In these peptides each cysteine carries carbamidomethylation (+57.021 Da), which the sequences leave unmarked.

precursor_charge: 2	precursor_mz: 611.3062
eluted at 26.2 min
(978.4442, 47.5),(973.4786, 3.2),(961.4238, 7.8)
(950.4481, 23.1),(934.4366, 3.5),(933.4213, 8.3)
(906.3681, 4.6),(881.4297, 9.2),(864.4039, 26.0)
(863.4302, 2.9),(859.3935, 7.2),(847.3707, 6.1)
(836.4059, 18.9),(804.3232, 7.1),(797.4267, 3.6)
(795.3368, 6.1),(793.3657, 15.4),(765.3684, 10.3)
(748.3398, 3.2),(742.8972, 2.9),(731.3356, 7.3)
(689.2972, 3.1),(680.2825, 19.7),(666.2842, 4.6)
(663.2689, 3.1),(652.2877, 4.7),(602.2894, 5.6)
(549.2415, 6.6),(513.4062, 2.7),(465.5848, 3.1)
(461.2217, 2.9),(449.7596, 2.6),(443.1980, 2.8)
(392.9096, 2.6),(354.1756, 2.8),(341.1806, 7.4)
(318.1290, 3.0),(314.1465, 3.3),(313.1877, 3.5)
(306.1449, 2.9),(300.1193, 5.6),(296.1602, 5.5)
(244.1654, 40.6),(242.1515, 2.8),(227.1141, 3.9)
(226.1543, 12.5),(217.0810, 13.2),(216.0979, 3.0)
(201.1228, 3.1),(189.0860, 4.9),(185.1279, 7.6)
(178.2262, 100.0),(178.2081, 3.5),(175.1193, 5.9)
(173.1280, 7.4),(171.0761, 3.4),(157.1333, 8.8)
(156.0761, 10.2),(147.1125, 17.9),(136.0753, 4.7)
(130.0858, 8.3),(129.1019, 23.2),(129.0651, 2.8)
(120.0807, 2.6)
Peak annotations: 129.1019 -> y1-H2O, 130.0858 -> y1-NH3, 136.0753 -> imm. Y, 147.1125 -> y1, 226.1543 -> y2-H2O, 244.1654 -> y2, 341.1806 -> y3-NH3, 549.2415 -> b4, 652.2877 -> a5, 680.2825 -> b5, 765.3684 -> a6, 793.3657 -> b6, 836.4059 -> a7, 847.3707 -> b7-NH3, 864.4039 -> b7, 950.4481 -> a8, 961.4238 -> b8-NH3, 978.4442 -> b8
Plausible peptides: {"RDNYMLANPK": 0.99}
Elemental formula: C52H84N16O16S

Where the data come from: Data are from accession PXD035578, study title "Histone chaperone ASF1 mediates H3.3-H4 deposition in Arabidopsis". The sample was sourced from Arabidopsis thaliana. Conditions of this sample: strain: Col-0; method: IP-MS, 140 min gradient, Orbitrap. Digestion enzyme: trypsin. Fragmented using HCD.